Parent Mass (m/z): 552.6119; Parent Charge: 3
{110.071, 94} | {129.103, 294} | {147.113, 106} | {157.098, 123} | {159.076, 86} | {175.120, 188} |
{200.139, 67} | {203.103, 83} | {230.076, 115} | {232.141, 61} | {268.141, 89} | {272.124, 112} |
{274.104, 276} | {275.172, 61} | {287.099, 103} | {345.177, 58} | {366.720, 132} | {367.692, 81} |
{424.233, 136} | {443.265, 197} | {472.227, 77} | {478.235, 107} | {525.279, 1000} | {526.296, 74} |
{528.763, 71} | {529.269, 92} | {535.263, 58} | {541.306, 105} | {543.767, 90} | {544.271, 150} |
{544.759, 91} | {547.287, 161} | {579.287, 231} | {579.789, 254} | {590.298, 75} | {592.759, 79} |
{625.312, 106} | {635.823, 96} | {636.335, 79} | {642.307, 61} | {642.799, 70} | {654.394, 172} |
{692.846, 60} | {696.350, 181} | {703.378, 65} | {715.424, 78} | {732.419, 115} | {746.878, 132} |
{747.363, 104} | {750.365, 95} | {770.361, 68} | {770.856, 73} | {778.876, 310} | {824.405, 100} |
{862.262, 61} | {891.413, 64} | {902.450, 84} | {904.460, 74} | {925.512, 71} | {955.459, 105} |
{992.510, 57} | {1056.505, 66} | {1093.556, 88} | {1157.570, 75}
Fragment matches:
* 147.113 = y1
* 275.172 = y3
* 443.265 = y5
* 590.298 = y6
* 703.378 = y7
* 955.459 = y9
* 478.235 = y9 2+
* 1056.505 = y10
* 528.763 = y10 2+
* 1157.570 = y11
* 579.287 = y11 2+
* 635.823 = y12 2+
* 692.846 = y13 2+
* 750.365 = y14 2+
* 778.876 = y15 2+
* 157.098 = b2
* 272.124 = b3
* 200.139 = y2-H2O
* 526.296 = y6-CH4SO
* 547.287 = y11-CH4SO 2+
* 746.878 = y15-CH4SO 2+
* 770.361 = y15-NH3 2+
* 129.103 = a2
* 287.099 = int. GDN
* 110.071 = imm. H
* 529.269 = y10 2+ iso1
* 579.789 = y11 2+ iso1
* 770.856 = y15-NH3 2+ iso1
Suggested sequence: VGDNITTDHIM[Oxidation]PAGAK (secure)
Modifications: oxidation on M11
Chemical formula: C69H114N20O25S
Calculated mass: 1654.7985 Da
Mass error: +9.3 ppm
Matched intensity: 43%
Backbone bonds with an ion: 12 of 15
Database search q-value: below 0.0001
Neutral mass: 1654.814 Da
Residues whose order the peaks leave open: D8-H9, P12-A13, G14-A15

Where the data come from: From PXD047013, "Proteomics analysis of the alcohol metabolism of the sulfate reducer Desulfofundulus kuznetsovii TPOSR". Organism(s): Desulfofundulus sp. TPOSR. The study asks which enzymes a newly isolated thermophilic sulfate reducer uses to oxidise methanol, since its methyl transferase operon is incomplete. Cells were grown with sulfate and methanol, ethanol or lactate as electron donor, in medium with or without cobalt and vitamin B12, and whole-cell proteomes were compared by label-free quantification. Sample conditions: strain: TPOSR (DSM 110707); genome: GCF_011393055.1; material: cells; treatment: lactate (20 mM) as electron donor; time: mid-exponential phase. Protease for the digest: trypsin. For these measurements the instrument was Orbitrap Exploris 480 and fragmentation was done by HCD.